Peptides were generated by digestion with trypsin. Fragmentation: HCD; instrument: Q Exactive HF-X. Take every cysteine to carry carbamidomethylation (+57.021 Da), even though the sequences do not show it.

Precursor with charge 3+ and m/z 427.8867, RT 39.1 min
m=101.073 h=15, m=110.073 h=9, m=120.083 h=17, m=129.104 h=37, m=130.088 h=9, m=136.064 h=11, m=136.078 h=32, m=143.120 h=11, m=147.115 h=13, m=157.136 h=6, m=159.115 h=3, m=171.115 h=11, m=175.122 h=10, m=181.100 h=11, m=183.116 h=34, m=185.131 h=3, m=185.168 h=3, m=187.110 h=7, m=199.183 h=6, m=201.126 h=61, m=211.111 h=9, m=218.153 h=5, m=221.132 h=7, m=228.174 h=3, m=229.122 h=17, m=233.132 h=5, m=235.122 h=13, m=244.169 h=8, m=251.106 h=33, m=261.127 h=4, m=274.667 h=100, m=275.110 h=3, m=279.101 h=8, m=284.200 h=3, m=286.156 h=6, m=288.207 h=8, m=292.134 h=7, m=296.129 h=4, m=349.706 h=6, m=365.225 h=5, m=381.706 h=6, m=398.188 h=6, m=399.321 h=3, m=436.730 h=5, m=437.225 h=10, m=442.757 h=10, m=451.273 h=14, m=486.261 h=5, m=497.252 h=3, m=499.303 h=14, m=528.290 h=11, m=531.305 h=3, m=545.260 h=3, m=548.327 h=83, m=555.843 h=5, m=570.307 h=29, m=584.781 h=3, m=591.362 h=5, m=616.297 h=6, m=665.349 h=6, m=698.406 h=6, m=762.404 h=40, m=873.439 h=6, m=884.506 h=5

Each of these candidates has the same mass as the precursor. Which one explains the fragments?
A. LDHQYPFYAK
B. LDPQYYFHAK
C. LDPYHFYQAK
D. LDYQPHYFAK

D

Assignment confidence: confident, 99%
Annotation:
101.073,Imm-Q
110.073,Imm-H
120.083,Imm-F
129.104,y1-H2O
130.088,y1-NH3
136.078,Imm-Y
147.115,y1
183.116,y3^2
201.126,a2
211.111,b2-H2O
218.153,y2
229.122,b2
365.225,y3
381.706,y6^2
398.188,internal PHY
437.225,y7-NH3^2
528.290,y4
545.260,internal PHYF
584.781,y9^2
616.297,internal PHYFA
665.349,y5
762.404,y6
873.439,y7-NH3
Probable second peptide in the scan: VAILSVKPGSGPR [z=3] - b2 171.115, y1 175.122, b3 284.200, y6 570.307, y7 698.406, y9 884.506